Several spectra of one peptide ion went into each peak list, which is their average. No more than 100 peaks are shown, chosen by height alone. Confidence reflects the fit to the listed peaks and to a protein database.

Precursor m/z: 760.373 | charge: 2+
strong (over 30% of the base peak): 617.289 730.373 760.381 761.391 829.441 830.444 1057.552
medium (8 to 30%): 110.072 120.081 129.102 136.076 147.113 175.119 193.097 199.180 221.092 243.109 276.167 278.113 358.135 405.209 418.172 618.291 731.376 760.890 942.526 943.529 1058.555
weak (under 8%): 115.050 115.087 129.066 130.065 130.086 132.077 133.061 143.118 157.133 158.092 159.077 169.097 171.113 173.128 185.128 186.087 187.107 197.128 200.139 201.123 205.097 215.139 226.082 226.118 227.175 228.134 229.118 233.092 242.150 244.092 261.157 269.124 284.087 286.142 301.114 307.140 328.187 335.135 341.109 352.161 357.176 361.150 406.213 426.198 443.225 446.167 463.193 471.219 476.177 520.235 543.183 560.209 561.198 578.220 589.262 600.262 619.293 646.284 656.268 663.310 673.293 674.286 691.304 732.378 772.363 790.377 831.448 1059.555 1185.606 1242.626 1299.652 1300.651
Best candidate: GYGGQDIVLPDETR 99%
PTMs: none | Elemental formula: C65H102N18O24 | From protein: Replication-associated recombination protein A (rarA, P0AAZ4) | Residues: 184-197
Peak annotations: 115.050 int. GG, 136.076 imm(Y), 158.092 y1-NH3, 175.119 y1, 186.087 int. GQ, 193.097 a2, 201.123 int. DI-CO, 221.092 b2, 229.118 int. DI, 243.109 int. GGQ, 244.092 int. QD, 276.167 y2, 278.113 b3, 301.114 int. GQD, 307.140 a4, 328.187 int. DIV, 335.135 b4, 357.176 int. QDI, 358.135 int. GGQD, 405.209 y3, 406.213 y3 M+1, 446.167 b5-NH3, 463.193 b5, 520.235 y4, 560.209 b6-H2O, 561.198 b6-NH3, 578.220 b6, 600.262 y5-NH3, 617.289 y5, 618.291 y5 M+1, 619.293 y5 M+2, 663.310 a7, 673.293 b7-H2O, 674.286 b7-H2O M+1, 691.304 b7, 730.373 y6, 731.376 y6 M+1, 732.378 y6 M+2, 760.381 prec++, 760.890 prec++ M+1, 761.391 prec++ M+2, 772.363 b8-H2O, 790.377 b8, 829.441 y7, 830.444 y7 M+1, 831.448 y7 M+2, 942.526 y8, 943.529 y8 M+1, 1057.552 y9, 1058.555 y9 M+1, 1059.555 y9 M+2, 1185.606 y10, 1242.626 y11, 1299.652 y12, 1300.651 y12 M+1

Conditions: Organism: Escherichia coli. Fragmentation used: HCD.